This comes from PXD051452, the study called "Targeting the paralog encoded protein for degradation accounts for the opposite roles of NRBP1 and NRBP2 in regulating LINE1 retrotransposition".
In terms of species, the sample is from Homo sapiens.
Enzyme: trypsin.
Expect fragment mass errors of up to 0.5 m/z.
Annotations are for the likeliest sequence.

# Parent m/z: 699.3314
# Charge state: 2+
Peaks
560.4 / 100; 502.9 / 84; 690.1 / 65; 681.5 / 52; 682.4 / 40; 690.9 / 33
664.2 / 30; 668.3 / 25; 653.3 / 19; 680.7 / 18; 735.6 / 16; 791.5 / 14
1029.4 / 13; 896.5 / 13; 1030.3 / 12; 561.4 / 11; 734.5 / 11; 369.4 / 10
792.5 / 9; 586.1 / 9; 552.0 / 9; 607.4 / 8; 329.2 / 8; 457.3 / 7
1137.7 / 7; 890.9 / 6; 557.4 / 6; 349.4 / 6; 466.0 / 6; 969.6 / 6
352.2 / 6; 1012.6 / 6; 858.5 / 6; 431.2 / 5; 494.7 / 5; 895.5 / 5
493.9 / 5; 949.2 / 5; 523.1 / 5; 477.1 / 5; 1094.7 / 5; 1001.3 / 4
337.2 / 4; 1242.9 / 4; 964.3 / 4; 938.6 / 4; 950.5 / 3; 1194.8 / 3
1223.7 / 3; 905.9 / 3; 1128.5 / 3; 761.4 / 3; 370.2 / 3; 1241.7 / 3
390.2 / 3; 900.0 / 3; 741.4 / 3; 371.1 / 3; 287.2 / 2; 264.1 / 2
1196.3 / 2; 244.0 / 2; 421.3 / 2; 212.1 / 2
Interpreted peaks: 352.2 y3-NH3+, 369.4 y3+, 370.2 y3+ M+1, 502.9 y10++, 560.4 y11++, 607.4 b5+, 664.2 b6+, 690.1 p-H2O++, 734.5 y7+, 761.4 b7+, 791.5 y8+, 858.5 b8+, 1012.6 b10-NH3+, 1029.4 b10+, 1223.7 b12+
Leading candidate: YDDGRGPPGNPPR, probability 99%
Chemical formula: C59H88N20O20 | Error: -0.1 ppm | Matched intensity: 46% | Cleavages seen: 8 of 12 | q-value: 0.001 | Taxon: Homo sapiens